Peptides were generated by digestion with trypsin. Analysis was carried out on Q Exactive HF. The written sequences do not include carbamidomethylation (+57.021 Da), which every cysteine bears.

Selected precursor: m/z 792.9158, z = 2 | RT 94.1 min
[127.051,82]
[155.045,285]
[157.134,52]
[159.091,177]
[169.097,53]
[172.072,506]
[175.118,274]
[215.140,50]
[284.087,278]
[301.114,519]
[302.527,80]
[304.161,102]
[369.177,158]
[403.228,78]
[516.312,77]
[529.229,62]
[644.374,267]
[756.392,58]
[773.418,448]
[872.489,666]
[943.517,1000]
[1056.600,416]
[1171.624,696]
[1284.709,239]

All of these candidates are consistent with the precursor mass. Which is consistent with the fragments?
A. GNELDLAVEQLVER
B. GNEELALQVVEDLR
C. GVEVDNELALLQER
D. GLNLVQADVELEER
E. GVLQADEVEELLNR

Which one? A, GNELDLAVEQLVER. A count of matched b and y ions gives 14 for A, 5 for B, 2 for C, 2 for D and 4 for E.

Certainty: 0.99
Peak identities: y1 = 175.118; y2 = 304.161; y3 = 403.228; y4 = 516.312; y5 = 644.374; y6 = 773.418; y7 = 872.489; y8 = 943.517; y9 = 1056.600; y10 = 1171.624; y11 = 1284.709; b2 = 172.072; b3 = 301.114; b5 = 529.229; y6-NH3 = 756.392; b2-NH3 = 155.045; b3-NH3 = 284.087